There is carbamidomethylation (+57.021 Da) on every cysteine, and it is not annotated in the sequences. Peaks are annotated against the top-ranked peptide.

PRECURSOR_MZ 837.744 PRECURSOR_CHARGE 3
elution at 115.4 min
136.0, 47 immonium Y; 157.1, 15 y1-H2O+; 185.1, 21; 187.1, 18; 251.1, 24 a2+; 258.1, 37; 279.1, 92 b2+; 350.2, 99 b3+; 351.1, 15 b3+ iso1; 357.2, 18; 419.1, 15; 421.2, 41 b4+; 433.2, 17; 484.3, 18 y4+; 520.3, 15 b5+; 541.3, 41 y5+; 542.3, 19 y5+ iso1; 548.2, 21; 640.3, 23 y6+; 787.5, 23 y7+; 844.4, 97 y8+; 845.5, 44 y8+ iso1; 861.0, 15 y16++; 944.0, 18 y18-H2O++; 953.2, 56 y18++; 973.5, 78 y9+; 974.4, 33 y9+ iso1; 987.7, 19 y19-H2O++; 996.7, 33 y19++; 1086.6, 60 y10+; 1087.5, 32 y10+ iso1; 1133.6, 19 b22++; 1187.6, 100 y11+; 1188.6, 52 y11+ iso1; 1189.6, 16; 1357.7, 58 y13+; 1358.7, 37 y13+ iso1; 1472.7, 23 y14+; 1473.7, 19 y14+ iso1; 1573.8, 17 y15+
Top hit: YDAAVSPSFTDGLTLEGFVGHTAR
Confidence: very high
PTMs: none
Chemical formula: C112H167N29O37
Backbone bonds with an ion: 18 of 23
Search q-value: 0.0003
Protein match: demethylphylloquinone reductase (LOC101263978, A0A3Q7FJ59)
Location: 480-503
Taxon: Solanum lycopersicum
Precursor neutral mass: 2510.210 Da
Order not fixed by the main ion series: Y1-D2, P7-S8, G12-L13, H21-T22, A23-R24

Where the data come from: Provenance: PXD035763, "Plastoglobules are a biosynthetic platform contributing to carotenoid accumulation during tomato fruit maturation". Organism(s): Solanum lycopersicum. Recorded for this sample: strain: Micro-Tom; material: fruit plastoglobules. Cleavage enzyme: trypsin. Acquired on Orbitrap Exploris 480. Expect fragment mass errors of up to 0.5 m/z.